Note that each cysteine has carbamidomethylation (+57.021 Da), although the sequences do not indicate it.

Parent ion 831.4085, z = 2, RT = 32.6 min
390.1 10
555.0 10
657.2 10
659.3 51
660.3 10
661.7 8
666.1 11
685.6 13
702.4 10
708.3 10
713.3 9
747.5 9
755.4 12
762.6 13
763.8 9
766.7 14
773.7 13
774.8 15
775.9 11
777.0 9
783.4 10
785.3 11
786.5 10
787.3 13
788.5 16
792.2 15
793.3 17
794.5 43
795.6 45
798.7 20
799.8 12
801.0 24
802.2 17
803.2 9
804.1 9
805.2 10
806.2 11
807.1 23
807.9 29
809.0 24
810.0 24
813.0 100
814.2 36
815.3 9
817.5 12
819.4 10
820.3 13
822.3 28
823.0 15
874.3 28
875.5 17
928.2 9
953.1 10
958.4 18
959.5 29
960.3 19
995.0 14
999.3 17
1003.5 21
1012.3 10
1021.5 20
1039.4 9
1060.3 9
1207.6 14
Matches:
1. YKYWFSKPGDQSR, probability 99%
Mods: none
Error: +1.6 ppm
Intensity explained: 15%
Bonds covered: 6 of 12
Protein: Lipase maturation factor 2 (Lmf2, Q8C3X8)
Position in protein: 561-573
Species: Mus musculus
Measured neutral mass: 1660.802 Da
Order taken from the database: Y1-Y3, P8-D10, Q11-R13
Fragment annotation:
ion	m/z
y3	390.1
y6	659.3
y6 13C	660.3
y7	787.3
y8	874.3
b7	1003.5
y9	1021.5
y10	1207.6

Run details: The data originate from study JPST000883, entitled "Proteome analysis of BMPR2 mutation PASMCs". In terms of species, the sample is from Mus musculus. Sample conditions: material: pulmonary artery smooth muscle cells; treatment: hypoxia. Proteins were proteolysed with trypsin. For these measurements the instrument was Orbitrap Fusion ETD. Fragment masses are of low resolution, good to about 0.5 m/z.